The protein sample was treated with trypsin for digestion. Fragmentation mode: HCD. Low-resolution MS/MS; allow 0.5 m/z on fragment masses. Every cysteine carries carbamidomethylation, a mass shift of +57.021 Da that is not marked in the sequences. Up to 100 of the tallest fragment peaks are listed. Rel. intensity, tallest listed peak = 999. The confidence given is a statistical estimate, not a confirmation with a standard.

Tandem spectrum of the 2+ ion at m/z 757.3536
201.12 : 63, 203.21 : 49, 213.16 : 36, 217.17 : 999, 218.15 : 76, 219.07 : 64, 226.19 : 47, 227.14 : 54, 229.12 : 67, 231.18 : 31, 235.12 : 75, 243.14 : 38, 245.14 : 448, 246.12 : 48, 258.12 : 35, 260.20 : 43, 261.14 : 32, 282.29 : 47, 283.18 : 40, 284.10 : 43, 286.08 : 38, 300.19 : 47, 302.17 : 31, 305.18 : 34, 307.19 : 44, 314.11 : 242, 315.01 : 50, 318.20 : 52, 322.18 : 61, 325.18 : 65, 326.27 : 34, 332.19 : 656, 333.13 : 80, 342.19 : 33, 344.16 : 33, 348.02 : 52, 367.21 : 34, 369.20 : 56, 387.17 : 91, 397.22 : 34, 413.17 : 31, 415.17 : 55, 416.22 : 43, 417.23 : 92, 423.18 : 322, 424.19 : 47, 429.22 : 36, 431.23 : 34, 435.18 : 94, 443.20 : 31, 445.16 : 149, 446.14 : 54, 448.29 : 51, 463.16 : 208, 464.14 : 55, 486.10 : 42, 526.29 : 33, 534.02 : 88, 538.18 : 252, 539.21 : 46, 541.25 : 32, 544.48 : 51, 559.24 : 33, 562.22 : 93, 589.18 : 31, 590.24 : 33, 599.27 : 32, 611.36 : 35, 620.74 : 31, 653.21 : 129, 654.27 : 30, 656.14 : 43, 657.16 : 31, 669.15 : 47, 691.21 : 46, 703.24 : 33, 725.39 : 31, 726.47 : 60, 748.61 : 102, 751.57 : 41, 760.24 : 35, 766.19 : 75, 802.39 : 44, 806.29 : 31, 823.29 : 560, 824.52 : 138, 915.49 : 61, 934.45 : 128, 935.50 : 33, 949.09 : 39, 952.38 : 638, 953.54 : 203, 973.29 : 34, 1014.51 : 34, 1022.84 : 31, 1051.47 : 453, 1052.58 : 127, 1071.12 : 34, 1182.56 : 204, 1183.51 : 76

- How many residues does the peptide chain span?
  It has 13 residues.

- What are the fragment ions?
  {"322.18": "y2", "423.18": "y3", "538.18": "y4", "653.21": "y5", "823.29": "y7", "952.38": "y8", "1051.47": "y9", "1182.56": "y10", "245.14": "b2", "332.19": "b3", "463.16": "b4", "562.22": "b5", "691.21": "b6", "806.29": "y7-NH3", "934.45": "y8-H2O", "227.14": "b2-H2O", "314.11": "b3-H2O", "445.16": "b4-H2O", "217.17": "a2", "435.18": "a4", "748.61": "prec-H2O²⁺", "424.19": "y3 M+1", "464.14": "b4 M+1", "539.21": "y4 M+1", "654.27": "y5 M+1", "935.50": "y8-H2O M+1", "953.54": "y8 M+1", "1052.58": "y9 M+1", "1183.51": "y10 M+1"}

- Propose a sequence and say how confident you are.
  1. PFSMVEGLDDTFR [firm, 99%]

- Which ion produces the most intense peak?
  That peak, m/z 217.17, is a2: the first 2 residues (PF), charge 1+, minus CO.

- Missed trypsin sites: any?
  No.

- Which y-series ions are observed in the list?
  y2, y3, y4, y5, y7, y8, y9 and y10.